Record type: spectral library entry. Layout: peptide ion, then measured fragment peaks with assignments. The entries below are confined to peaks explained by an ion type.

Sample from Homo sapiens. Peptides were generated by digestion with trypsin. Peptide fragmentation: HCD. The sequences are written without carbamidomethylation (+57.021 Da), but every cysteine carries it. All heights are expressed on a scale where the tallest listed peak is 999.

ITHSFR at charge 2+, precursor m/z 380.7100
110.072 561 imm. H
112.087 17 imm. R-NH3
120.081 13 imm. F
157.109 22 y1-H2O
158.093 90 y1-NH3
175.120 360 y1
187.145 241 a2
197.128 19 b2-H2O
215.140 93 b2
221.105 35 internal TH-H2O
225.099 72 internal HS
239.114 194 internal TH
264.639 108 y4-H2O++
273.644 145 y4++
322.189 103 y2
324.168 40 y5++
391.213 29 y3-H2O
409.221 999 y3
528.270 39 y4-H2O
546.281 834 y4
647.329 336 y5
How sure: 95%